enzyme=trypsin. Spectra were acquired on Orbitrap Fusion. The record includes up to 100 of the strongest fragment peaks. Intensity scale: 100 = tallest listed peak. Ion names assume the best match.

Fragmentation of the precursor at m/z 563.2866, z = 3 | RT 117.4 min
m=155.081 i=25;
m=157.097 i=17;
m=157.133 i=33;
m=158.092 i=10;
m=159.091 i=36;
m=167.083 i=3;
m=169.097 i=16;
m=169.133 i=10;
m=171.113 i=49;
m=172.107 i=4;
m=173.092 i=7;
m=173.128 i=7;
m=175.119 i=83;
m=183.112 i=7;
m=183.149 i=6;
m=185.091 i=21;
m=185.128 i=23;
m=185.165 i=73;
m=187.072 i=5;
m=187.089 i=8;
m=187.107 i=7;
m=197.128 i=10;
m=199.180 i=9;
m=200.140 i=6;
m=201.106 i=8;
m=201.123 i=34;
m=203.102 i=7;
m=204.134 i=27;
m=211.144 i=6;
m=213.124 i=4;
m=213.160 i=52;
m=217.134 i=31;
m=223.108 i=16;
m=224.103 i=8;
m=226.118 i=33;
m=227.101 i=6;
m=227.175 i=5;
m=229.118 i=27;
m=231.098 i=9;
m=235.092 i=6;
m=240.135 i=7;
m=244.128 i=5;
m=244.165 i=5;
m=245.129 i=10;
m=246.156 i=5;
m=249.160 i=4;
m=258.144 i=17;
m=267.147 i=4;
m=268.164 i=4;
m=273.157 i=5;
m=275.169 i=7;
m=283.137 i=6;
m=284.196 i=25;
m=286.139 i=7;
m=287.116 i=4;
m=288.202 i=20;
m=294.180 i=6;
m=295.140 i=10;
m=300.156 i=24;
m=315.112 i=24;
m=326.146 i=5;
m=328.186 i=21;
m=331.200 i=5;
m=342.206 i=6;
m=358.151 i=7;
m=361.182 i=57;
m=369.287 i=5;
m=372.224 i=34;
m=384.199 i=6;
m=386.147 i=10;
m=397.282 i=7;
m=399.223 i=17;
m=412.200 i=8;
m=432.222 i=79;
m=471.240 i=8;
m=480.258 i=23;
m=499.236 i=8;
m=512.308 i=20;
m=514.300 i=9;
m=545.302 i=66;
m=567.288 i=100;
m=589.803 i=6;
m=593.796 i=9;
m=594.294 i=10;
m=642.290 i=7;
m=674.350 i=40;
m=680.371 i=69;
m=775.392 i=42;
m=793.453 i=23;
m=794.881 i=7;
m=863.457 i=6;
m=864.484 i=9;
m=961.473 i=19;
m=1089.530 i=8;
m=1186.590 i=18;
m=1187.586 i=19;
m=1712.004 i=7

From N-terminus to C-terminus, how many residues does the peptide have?
Residue count: 16.

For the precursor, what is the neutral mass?
1686.838 Da, which is the difference m/z − 1.00728 multiplied by 3.

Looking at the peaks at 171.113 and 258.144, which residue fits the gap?
Between the peaks lies a gap of 87.031, matching serine (S), for which the residue mass is 87.032.

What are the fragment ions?
y1 +R 175.119 | y3 +GE 361.182 | y4 +A 432.222 | y5 +I 545.302 | y5++ 273.157 | y6 +E 674.350 | y7 +T 775.392 | y8 +W 961.473 | y10 +GA 1089.530 | y11 +P 1186.590 | y11++ 593.796 | b2 +GL 171.113 | b3 +S 258.144 | y1-NH3 158.092 | b3-H2O 240.135 | int(PGA) 226.118 | int(PGAW) 412.200 | int(PGAWTE) 642.290 | Imm-W 159.091 | y11++ isotope 594.294 | y11 isotope 1187.586

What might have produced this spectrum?
GLSPFPGAWTEIAGER, very strong, 99%
Likely also present: VLDLAPGC(cam)ALLSYAAR (3+, m/z 563.97): b2 213.160 | y2 246.156 | b3 328.186 | y4 480.258 | b5 512.308 | y5 567.288 | y6 680.371 | y7 793.453